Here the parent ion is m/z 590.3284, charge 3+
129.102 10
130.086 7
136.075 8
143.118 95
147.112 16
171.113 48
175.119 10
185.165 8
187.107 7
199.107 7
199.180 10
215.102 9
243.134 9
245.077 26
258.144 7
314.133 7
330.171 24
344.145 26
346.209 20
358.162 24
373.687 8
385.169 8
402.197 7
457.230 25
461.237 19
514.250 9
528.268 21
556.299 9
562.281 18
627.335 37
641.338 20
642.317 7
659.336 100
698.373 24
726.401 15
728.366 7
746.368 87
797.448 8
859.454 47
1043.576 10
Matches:
  AVVDELVALLSPTDAQK | fair
Precursor neutral mass: 1767.963 Da
What each peak is:
ion	m/z
y6	659.336
a2	143.118
y7	746.368
b2	171.113
y8	859.454
b6	627.335
int DE	245.077
int VDE	344.145
int VDEL	457.230
y6^2	330.171
int DEL	358.162
y3	346.209
y4	461.237
y5	562.281
y1	147.112
b7	726.401
y1-H2O	129.102
y10	1043.576
int EL	243.134
int VD	215.102
b5	514.250
int PTDA	385.169
y7^2	373.687
b8	797.448
y2-NH3	258.144
y6-NH3	642.317
int PTD	314.133
y1-NH3	130.086
int VD-CO	187.107
y7-H2O	728.366
int PT	199.107

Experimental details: The material is from Phaeodactylum tricornutum. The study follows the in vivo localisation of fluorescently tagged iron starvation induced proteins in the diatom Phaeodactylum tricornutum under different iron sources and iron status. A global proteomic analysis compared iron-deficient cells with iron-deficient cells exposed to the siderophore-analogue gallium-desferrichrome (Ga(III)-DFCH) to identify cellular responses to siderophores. The sample: material: cells. Proteolysis was carried out with trypsin. Instrument | Q Exactive Plus.